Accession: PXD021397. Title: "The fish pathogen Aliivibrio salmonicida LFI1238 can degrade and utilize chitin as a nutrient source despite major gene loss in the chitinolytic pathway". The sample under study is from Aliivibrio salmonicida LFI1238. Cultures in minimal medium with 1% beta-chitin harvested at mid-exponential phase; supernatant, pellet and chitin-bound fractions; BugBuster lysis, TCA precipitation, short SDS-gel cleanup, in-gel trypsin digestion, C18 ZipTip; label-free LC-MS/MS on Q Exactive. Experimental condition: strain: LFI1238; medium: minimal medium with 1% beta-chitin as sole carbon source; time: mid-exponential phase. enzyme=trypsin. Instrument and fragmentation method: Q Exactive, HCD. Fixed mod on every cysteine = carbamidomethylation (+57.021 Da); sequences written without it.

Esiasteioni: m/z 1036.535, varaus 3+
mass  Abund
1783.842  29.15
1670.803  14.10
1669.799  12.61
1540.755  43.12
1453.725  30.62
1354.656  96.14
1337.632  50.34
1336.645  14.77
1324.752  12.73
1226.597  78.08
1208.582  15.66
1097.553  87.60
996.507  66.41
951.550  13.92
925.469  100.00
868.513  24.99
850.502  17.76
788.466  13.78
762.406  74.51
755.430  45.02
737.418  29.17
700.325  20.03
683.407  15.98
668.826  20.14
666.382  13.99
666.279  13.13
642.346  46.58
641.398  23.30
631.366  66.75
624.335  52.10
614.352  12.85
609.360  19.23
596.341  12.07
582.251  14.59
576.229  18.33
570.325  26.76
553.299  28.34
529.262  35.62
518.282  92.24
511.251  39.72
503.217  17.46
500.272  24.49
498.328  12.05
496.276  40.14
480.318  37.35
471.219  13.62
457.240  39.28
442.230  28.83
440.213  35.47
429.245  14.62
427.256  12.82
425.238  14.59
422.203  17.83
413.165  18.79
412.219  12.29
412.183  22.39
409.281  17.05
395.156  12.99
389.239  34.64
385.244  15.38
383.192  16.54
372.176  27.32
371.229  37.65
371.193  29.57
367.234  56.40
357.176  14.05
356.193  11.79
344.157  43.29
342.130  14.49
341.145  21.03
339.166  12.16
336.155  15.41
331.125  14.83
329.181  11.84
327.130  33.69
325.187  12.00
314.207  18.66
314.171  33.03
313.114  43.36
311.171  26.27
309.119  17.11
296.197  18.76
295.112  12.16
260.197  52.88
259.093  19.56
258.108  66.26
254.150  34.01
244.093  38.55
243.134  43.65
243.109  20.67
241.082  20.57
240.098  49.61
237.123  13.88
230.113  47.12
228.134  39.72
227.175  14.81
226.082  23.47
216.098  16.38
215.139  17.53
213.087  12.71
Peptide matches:
#1 ALEQSILLTQNINESVQETAYMIEELK 99%
Modified residues: none | Molecular formula: C135H223N33O48S | Source protein: Methyl-accepting chemotaxis protein (VSAL_II0170, B6EQF2) | Position in protein: 340-366 | Precursor neutral mass: 3106.583 Da | Stretches of unproven order: A1-E3, T9-I12, L26-K27
Peak assignments: y(2) at 260.197 | y(3) at 389.239 | y(4) at 518.282 | y(5) at 631.366 | y(6) at 762.406 | y(7) at 925.469 | y(8) at 996.507 | y(9) at 1097.553 | y(10) at 1226.597 | y(11) at 1354.656 | y(12) at 1453.725 | y(13) at 1540.755 | y(14) at 1669.799 | y(15) at 1783.842 | b(3) at 314.171 | b(4) at 442.230 | b(5) at 529.262 | b(6) at 642.346 | b(7) at 755.430 | b(8) at 868.513 | b(12) at 1324.752 | y(3)-H2O at 371.229 | y(4)-H2O at 500.272 | y(10)-H2O at 1208.582 | y(11)-H2O at 1336.645 | y(11)-NH3 at 1337.632 | y(11)-H2O^2 at 668.826 | b(5)-H2O at 511.251 | b(6)-H2O at 624.335 | b(7)-H2O at 737.418 | b(8)-H2O at 850.502 | b(9)-H2O at 951.550 | a(6) at 614.352 | int(LT) at 215.139 | int(QS) at 216.098 | int(NE-H2O) at 226.082 | int(IL) at 227.175 | int(NI) at 228.134 | int(TQ) at 230.113 | int(EQ-H2O) at 240.098 | int(EE-H2O) at 241.082 | int(QN) at 243.109 | int(LE) at 243.134 | int(NE) at 244.093 | int(EQ) at 258.108 | int(EE) at 259.093 | int(YM) at 295.112 | int(SIL-H2O) at 296.197 | int(QSI-H2O) at 311.171 | int(NES-H2O) at 313.114 | int(SIL) at 314.207 | int(QSI) at 329.181 | int(NES) at 331.125 | int(TAY) at 336.155 | int(INE-H2O) at 339.166 | int(TQN) at 344.157 | int(QNI) at 356.193 | int(INE) at 357.176 | int(LEQ) at 371.193 | int(IEE) at 372.176 | int(LTQN) at 457.240 | int(NINE) at 471.219 | int(MIEE) at 503.217 | y(14) 13C at 1670.803